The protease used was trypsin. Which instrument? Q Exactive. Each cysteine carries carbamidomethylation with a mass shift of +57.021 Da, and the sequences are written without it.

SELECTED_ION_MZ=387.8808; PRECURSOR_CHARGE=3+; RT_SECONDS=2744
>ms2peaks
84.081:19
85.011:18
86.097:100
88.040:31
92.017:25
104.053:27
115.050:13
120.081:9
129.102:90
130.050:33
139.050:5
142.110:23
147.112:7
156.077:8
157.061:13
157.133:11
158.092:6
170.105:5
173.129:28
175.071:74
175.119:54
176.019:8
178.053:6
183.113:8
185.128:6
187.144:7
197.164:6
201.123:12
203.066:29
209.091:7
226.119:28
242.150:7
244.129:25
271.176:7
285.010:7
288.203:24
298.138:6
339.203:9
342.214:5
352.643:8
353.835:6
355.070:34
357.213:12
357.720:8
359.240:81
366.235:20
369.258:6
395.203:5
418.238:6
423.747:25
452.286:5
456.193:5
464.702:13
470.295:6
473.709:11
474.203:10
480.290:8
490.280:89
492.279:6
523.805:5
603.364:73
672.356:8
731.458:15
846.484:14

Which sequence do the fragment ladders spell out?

Neutral precursor mass: 1160.621 Da, from m/z 387.8808 at charge 3+.

y series, reading in from the C-terminus, initial value water plus a proton (19.018):
y1 175.119: +156.101 = R
y2 288.203: +113.084 = L/I
y3 359.240: +71.037 = A
y4 490.280: +131.040 = M
y5 603.364: +113.084 = L/I
y6 731.458: +128.094 = K
y7 846.484: +115.026 = D
Step from the last y ion to MH+: 315.14 = residues not identified by this step

The b-ion series, read from the N-terminus, with a start of 1.007 (one proton):
b2 203.066: +202.059 = perhaps A + M, or D + S (order unknown)
b(n) 672.356: +469.290 = residues not identified by this step

The complement of y 846.484 lies 113.09 from b 203.066: L/I

These singly charged ions give only part of the sequence: [gap 202.059]LDKLMALR. Read L as L or I.

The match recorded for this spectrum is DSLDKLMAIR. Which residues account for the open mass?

Gap 202.059 -> DS (202.059)
Its calculated mass is 1160.622 Da, and the precursor gives 1160.621.

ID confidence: confident, 99%
Marked peaks: y1 (175.119), y2 (288.203), y3 (359.240), y4 (490.280), y5 (603.364), y6 (731.458), y6^2 (366.235), y7 (846.484), y7^2 (423.747), y8^2 (480.290), y9^2 (523.805), b2 (203.066), b6 (672.356), y1-NH3 (158.092), y2-NH3 (271.176), y3-NH3 (342.214), y6-NH3^2 (357.720), b3-H2O (298.138), a1 (88.040), a2 (175.071), AI-CO internal (157.133), SL-CO internal (173.129), SL-H2O internal (183.113), AI internal (185.128), SL internal (201.123), DK internal (244.129), LDK internal (357.213), LDKL internal (470.295), imm. K-NH3 (84.081), imm. L/I (86.097), imm. M (104.053)